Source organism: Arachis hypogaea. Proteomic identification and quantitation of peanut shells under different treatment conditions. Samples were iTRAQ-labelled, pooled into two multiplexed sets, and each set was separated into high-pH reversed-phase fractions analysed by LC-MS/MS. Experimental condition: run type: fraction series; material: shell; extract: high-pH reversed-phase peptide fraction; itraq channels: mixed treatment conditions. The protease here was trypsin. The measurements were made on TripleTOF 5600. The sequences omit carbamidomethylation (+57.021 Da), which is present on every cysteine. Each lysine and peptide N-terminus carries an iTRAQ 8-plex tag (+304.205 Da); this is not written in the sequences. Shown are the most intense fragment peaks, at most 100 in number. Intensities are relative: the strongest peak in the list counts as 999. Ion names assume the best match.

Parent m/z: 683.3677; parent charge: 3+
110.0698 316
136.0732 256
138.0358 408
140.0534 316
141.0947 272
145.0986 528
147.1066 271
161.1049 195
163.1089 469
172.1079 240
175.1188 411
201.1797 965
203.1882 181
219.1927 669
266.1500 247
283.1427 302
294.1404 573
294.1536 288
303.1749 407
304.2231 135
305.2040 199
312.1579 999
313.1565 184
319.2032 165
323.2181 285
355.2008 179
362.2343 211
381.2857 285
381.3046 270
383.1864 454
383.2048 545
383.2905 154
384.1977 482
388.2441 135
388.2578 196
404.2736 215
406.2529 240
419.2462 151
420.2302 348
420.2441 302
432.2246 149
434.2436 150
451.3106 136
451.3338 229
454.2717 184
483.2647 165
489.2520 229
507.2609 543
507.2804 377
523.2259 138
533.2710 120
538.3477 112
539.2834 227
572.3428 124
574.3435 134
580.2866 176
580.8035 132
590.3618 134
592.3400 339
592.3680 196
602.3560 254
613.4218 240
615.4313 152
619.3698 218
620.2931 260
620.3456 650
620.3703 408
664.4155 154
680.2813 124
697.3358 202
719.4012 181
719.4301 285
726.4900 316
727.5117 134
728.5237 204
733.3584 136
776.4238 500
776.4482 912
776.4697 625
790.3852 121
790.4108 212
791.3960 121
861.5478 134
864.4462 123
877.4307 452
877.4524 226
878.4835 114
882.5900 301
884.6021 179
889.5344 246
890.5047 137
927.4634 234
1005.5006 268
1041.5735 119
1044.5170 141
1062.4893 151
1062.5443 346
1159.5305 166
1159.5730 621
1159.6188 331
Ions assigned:
  175.1188 y1
  303.1749 y2
  432.2246 y3
  533.2710 y4
  620.2931 y5
  790.4108 y7
  877.4307 y8
  1005.5006 y9
  1159.5730 y11
  580.2866 y11++
  420.2441 b1
  507.2804 b2
  620.3456 b3
  719.4301 b4
  776.4482 b5
  889.5344 b6
  1044.5170 y10-H2O
  489.2520 b2-H2O
  602.3560 b3-H2O
  592.3680 a3
  283.1427 internal-PGQ
Proposed peptide: DSLVGIPGQSGLSTEQR (prob. 99%)
PTMs: only the fixed ones
Share of listed intensity explained: 25%
Backbone bonds with an ion: 14 of 16